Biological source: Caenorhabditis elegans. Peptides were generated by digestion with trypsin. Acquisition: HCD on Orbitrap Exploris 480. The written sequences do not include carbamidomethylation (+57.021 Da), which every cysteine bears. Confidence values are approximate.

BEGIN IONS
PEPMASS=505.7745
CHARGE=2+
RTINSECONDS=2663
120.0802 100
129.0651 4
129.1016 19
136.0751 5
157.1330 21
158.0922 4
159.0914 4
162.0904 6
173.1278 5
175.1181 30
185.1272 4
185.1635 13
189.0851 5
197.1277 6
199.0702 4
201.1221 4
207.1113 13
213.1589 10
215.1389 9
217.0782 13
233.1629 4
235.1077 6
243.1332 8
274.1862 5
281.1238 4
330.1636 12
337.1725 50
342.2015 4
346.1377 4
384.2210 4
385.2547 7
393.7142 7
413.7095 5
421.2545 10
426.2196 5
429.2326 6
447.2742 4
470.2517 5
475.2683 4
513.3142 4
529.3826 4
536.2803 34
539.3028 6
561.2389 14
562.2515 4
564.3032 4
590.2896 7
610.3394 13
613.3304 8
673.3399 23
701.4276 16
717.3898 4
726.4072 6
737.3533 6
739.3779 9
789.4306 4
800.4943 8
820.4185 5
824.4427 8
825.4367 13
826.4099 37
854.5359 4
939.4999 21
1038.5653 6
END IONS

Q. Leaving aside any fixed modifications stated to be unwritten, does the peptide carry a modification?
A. Yes; cyclisation to pyroglutamate on the N-terminus.

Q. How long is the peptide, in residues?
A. 8 residues.

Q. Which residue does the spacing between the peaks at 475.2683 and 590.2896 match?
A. The two peaks differ by 115.0213; this matches aspartate (D), residue mass 115.0269.

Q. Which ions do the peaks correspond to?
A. y1 (175.1181), y2 (274.1862), y3 (421.2545), y4 (536.2803), y5 (673.3399), y5²⁺ (337.1725), y6²⁺ (393.7142), b4 (475.2683), b5 (590.2896), b6 (737.3533), y1-NH3 (158.0922), b2-H2O (207.1113), a2 (197.1277), F immonium (120.0802)

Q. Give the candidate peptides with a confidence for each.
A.
1) [-17.0265]-QLIHDFVR (prob. 0.99)

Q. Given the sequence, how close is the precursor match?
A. Theoretical m/z 505.7745; mass error -0.1 ppm.

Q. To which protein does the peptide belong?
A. Exocyst complex component 5 (sec-10, Q18406), residues 639 to 646.